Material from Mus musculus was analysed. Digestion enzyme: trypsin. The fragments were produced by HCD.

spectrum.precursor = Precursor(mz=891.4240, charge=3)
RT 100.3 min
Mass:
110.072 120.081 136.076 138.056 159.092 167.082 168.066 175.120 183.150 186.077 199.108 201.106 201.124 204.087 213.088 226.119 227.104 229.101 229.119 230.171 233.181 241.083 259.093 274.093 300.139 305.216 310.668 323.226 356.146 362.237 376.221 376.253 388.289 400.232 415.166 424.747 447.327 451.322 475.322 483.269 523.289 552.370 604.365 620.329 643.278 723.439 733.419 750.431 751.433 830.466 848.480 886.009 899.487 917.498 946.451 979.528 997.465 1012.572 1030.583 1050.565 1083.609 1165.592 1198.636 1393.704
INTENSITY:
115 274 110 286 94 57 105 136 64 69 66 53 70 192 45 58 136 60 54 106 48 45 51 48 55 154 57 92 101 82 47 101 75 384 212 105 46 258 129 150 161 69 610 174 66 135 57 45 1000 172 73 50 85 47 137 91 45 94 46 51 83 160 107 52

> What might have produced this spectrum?
[TMTpro]-GIEFPMADLDALS[Phospho]PIHT[Phospho]PQR
Chance of being right: 99%

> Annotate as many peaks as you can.
110.072 [immonium H], 120.081 [immonium F], 175.120 [y1], 201.106 [PM-28 internal], 201.124 [DL-28 internal], 226.119 [PQ internal], 229.101 [PM internal], 229.119 [DL internal], 300.139 [PMA internal], 305.216 [whole tag], 310.668 [y5-98(2+)], 362.237 [b1], 400.232 [y3], 415.166 [PMAD internal], 447.327 [a2], 475.322 [b2], 483.269 [y4-98], 604.365 [b3], 620.329 [y5-98], 643.278 [PMADLD internal], 723.439 [a4], 733.419 [b4-18], 751.433 [b4], 848.480 [b5], 979.528 [b6], 997.465 [y8-98], 1050.565 [b7], 1165.592 [b8], 1393.704 [b10]

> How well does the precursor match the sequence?
m/z calculated: 891.4220. Resulting error: +2.2 ppm.